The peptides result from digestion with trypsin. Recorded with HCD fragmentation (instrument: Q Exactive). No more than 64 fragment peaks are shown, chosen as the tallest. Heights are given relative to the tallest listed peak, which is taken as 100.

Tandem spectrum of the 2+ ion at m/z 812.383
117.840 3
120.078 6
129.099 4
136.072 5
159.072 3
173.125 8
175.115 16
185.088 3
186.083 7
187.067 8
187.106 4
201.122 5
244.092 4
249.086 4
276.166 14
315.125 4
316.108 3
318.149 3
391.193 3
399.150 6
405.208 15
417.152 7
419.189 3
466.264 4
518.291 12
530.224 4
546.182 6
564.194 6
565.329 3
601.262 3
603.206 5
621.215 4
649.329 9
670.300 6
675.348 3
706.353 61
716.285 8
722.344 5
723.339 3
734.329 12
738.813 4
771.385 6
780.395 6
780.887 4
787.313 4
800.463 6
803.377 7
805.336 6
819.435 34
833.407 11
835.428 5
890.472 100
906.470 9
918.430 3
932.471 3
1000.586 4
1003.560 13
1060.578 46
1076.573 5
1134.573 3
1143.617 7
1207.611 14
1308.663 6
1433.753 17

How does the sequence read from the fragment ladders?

Precursor m/z 812.383, charge 2+, neutral mass 1622.751 Da.

The y series goes from the C-terminus, and its starting value is water plus a proton (19.018):
y2 276.166: +257.148 = maybe E + K, or R + T; order not shown
y3 405.208: +129.042 = E
y4 518.291: +113.083 = L/I
y5 649.329: +131.038 = M
y6 706.353: +57.024 = G
y7 819.435: +113.082 = L/I
y8 890.472: +71.037 = A
y9 1003.560: +113.088 = L/I
y10 1060.578: +57.018 = G
y11 1207.611: +147.033 = M(+15.99)
y12 1308.663: +101.052 = T
Spacing between the final y ion and MH+: 315.10 = an unresolved gap

b series, N-terminal residue first, counted from a proton (1.007):
b(n) 316.108: +315.101 = an unresolved gap
b(n) 564.194: +248.086 = maybe M(+15.99) + T; order not shown
b(n) 621.215: +57.021 = G
b(n) 805.336: +184.121 = maybe A + L/I; order not shown

Result: (315.101 Da)TM[Oxidation]GLALGMLE(257.148 Da), incomplete where a mass is shown. Any L could be I.

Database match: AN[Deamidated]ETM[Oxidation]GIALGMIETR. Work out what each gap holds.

315.101 Da is AN[Deamidated]E, whose residues add up to 315.107.
257.148 Da is TR, whose residues add up to 257.149.
Its calculated mass is 1622.764 Da, and the precursor gives 1622.751.

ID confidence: 98%
Marked peaks:
* 276.166 = y_2+
* 316.108 = b_3+
* 318.149 = int M[Oxidation]GI
* 399.150 = b_4-H2O+
* 405.208 = y_3+
* 518.291 = y_4+
* 546.182 = b_5-H2O+
* 564.194 = b_5+
* 603.206 = b_6-H2O+
* 621.215 = b_6+
* 649.329 = y_5+
* 670.300 = b_7-CH4SO+
* 706.353 = y_6+
* 716.285 = b_7-H2O+
* 803.377 = p-H2O++
* 805.336 = b_8+
* 819.435 = y_7+
* 890.472 = y_8+
* 1003.560 = y_9+
* 1060.578 = y_10+
* 1143.617 = y_11-CH4SO+
* 1207.611 = y_11+
* 1308.663 = y_12+